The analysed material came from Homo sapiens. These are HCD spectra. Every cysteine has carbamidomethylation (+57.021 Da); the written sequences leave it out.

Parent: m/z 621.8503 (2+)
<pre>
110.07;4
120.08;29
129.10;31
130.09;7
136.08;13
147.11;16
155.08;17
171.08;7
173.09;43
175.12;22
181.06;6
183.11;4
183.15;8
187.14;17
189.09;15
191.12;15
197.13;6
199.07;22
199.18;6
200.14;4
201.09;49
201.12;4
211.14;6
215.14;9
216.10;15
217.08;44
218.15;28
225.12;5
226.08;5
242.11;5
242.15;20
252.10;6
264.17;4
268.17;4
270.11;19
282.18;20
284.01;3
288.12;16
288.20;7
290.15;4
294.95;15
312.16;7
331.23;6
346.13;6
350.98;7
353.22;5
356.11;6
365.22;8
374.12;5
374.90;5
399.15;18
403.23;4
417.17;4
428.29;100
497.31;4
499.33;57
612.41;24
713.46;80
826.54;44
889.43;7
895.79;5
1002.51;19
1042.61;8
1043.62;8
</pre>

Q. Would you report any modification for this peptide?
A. No modifications to list.

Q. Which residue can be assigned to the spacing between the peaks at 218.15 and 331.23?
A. That is a gap of 113.08, so it matches leucine or isoleucine (L/I) (residue mass 113.08).

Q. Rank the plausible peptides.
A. AESEITIAPLAK - very strong, 99%

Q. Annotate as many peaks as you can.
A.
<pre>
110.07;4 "unknown"
120.08;29 "unknown"
129.10;31 "y1-18"
130.09;7 "y1-17"
136.08;13 "unknown"
147.11;16 "y1"
155.08;17 "unknown"
171.08;7 "unknown"
173.09;43 "a2"
175.12;22 "unknown"
181.06;6 "unknown"
183.11;4 "unknown"
183.15;8 "int. PL-28"
187.14;17 "int. IT-28"
189.09;15 "int. ES-28"
191.12;15 "unknown"
197.13;6 "int. IT-18"
199.07;22 "int. ES-18"
199.18;6 "unknown"
200.14;4 "y2-18"
201.09;49 "b2"
201.12;4 "y2-17"
211.14;6 "int. PL"
215.14;9 "int. IT"
216.10;15 "unknown"
217.08;44 "int. ES"
218.15;28 "y2"
225.12;5 "unknown"
226.08;5 "unknown"
242.11;5 "unknown"
242.15;20 "unknown"
252.10;6 "unknown"
264.17;4 "unknown"
268.17;4 "unknown"
270.11;19 "b3-18"
282.18;20 "int. IAP"
284.01;3 "unknown"
288.12;16 "b3"
288.20;7 "unknown"
290.15;4 "unknown"
294.95;15 "unknown"
312.16;7 "unknown"
331.23;6 "y3"
346.13;6 "int. ESE"
350.98;7 "unknown"
353.22;5 "int. APLA"
356.11;6 "unknown"
365.22;8 "unknown"
374.12;5 "unknown"
374.90;5 "unknown"
399.15;18 "b4-18"
403.23;4 "unknown"
417.17;4 "b4"
428.29;100 "y4"
497.31;4 "unknown"
499.33;57 "y5"
612.41;24 "y6"
713.46;80 "y7"
826.54;44 "y8"
889.43;7 "unknown"
895.79;5 "unknown"
1002.51;19 "unknown"
1042.61;8 "y10"
1043.62;8 "y10 isotope"
</pre>